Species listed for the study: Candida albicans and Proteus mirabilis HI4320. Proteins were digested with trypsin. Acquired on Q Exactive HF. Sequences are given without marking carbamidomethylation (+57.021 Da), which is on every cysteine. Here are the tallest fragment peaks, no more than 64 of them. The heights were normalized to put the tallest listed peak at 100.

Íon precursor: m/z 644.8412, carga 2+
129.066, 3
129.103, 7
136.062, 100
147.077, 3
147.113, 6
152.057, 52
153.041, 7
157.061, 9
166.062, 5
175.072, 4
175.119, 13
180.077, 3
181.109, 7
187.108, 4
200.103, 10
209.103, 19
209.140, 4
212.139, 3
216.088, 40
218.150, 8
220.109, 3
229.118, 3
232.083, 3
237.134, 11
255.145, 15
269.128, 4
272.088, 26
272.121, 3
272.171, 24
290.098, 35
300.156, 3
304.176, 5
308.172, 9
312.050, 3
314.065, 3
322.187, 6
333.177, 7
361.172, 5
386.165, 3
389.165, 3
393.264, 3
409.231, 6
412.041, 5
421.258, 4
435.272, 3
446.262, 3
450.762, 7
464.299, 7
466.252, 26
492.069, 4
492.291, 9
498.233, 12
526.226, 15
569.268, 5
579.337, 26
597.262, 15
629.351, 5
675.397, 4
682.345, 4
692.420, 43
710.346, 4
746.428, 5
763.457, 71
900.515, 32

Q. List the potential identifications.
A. SSDVHALLGHPR
How sure: 99%

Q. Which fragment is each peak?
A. 147.077 = a2+ | 157.061 = b2-H2O+ | 175.072 = b2+ | 175.119 = y1+ | 181.109 = internal-HA-CO | 209.103 = internal-HA | 209.140 = internal-VH-CO | 237.134 = internal-VH | 255.145 = y2-NH3+ | 272.088 = b3-H2O+ | 272.171 = y2+ | 290.098 = b3+ | 308.172 = internal-VHA | 322.187 = internal-HAL | 361.172 = a4+ | 389.165 = b4+ | 409.231 = y3+ | 421.258 = internal-VHAL | 435.272 = internal-HALL | 450.762 = y8++ | 466.252 = y4+ | 498.233 = a5+ | 526.226 = b5+ | 569.268 = a6+ | 579.337 = y5+ | 597.262 = b6+ | 675.397 = y6-NH3+ | 692.420 = y6+ | 710.346 = b7+ | 746.428 = y7-NH3+ | 763.457 = y7+ | 900.515 = y8+

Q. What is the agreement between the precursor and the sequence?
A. With a calculated m/z of 644.8415, the error comes to -0.4 ppm.

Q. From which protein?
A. Glutamate synthase [NADPH] large chain (gltB, B4EXM7, Proteus mirabilis), residues 1463 to 1474.